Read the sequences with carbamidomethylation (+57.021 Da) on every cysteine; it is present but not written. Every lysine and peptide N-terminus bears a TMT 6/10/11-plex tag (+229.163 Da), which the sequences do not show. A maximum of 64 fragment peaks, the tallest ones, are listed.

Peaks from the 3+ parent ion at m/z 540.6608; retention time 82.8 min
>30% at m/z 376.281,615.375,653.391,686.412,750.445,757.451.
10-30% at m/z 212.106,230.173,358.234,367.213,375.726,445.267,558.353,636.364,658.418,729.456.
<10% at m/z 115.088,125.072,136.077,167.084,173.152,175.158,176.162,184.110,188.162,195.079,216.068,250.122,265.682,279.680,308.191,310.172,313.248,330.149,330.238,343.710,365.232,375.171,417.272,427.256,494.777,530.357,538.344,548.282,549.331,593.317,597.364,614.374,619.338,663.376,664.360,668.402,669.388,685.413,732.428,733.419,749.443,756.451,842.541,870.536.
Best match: QSLGAALPNYK
Conf.: secure
Alternatives: n/a
Chemical formula: C68[13C]8H124N16[15N]2O20 | Calculated monoisotopic mass: 1618.9448 Da | Precursor error: +9.7 ppm | Explained intensity: 91% | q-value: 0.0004 | Source protein: PilT protein domain protein (Dhaf_0393, B8G1T7) | Location: 165-175 | Residues whose order the peaks leave open: N9-Y10
Peak annotations: 686.412 = b5+, 757.451 = b6+, 615.375 = b4+, 750.445 = y4+, 653.391 = y3+, 376.281 = y1+, 230.173 = cleaved tag, 212.106 = int. PN, 658.418 = a5+, 445.267 = b2+, 636.364 = y3-NH3+, 358.234 = b1+, 375.726 = y4++, 729.456 = a6+, 558.353 = b3+, 367.213 = y4-NH3++, 870.536 = b7+, 184.110 = int. PN-CO, 733.419 = y4-NH3+, 530.357 = a3+, 330.238 = a1+, 842.541 = a7+, 136.077 = Imm-Y, 417.272 = a2+, 427.256 = b2-H2O+, 375.171 = int. PNY, 597.364 = b4-H2O+, 668.402 = b5-H2O+, 669.388 = b5-NH3+

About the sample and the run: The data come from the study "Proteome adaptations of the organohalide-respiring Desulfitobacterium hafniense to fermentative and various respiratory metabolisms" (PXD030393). Organism: Desulfitobacterium hafniense DCB-2. Recorded for this sample: strain: DCB-2; material: cells; extract: OFF-Gel peptide fraction; fraction: 12. Protease: trypsin. Data were collected with HCD fragmentation on Orbitrap Fusion Lumos.